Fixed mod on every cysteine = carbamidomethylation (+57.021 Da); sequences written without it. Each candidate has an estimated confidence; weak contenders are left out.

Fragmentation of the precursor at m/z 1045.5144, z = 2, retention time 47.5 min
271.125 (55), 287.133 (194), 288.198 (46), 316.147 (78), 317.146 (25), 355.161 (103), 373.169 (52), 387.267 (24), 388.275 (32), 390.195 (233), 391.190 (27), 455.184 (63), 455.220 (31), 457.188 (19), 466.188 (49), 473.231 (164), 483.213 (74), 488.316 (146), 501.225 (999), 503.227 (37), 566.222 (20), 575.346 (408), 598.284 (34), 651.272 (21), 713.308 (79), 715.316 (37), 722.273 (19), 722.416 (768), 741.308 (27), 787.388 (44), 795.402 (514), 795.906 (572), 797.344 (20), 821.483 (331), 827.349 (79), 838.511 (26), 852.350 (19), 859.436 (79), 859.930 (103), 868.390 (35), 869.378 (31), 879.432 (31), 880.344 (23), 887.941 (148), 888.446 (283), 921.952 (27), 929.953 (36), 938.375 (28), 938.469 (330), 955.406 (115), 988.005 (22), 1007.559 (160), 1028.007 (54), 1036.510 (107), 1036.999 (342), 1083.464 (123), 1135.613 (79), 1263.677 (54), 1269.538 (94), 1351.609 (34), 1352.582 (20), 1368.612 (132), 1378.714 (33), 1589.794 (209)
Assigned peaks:
- 288.198: y2 +LR
- 387.267: y3 +V
- 488.316: y4 +T
- 575.346: y5 +S
- 722.416: y6 +F
- 821.483: y7 +V
- 1007.559: y8 +W
- 1135.613: y9 +Q
- 1263.677: y10 +Q
- 1589.794: y13 +PDN
- 795.402: y13(2+)
- 859.436: y14(2+) +Q
- 887.941: y15(2+) +G
- 938.469: y16(2+) +T
- 988.005: y17(2+) +V
- 316.147: b3 +DVT
- 373.169: b4 +G
- 501.225: b5 +Q
- 598.284: b6 +P
- 713.308: b7 +D
- 827.349: b8 +N
- 955.406: b9 +Q
- 1083.464: b10 +Q
- 1269.538: b11 +W
- 1368.612: b12 +V
- 879.432: y15-NH3(2+)
- 929.953: y16-NH3(2+)
- 355.161: b4-H2O
- 483.213: b5-H2O
- 938.375: b9-NH3
- 473.231: a5
- 1036.510: precursor-H2O(2+)
- 1036.999: precursor-NH3(2+)
- 287.133: int. TGQ
- 455.184: int. QPDN
- 795.906: y13(2+) 13C
- 859.930: y14(2+) 13C
- 888.446: y15(2+) 13C
Candidate: DVTGQPDNQQWVFSTVLR, probability 99%
Modified residues: none
Molecular formula: C92H140N26O30
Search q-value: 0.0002
From protein: Minor tail protein gp31 C-terminal domain-containing protein (4, Q9B0B7)
Protein positions: 11-28
Precursor neutral mass: 2089.014 Da
Order taken from the database: L17-R18

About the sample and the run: The sample analysed here came from Mycobacterium phage Bxb1. Conditions of this sample: material: purified phage particles; extract: SDS lysate, S-trap tryptic digest. Peptides were generated by digestion with trypsin. The mass spectrometer was timsTOF Pro 2.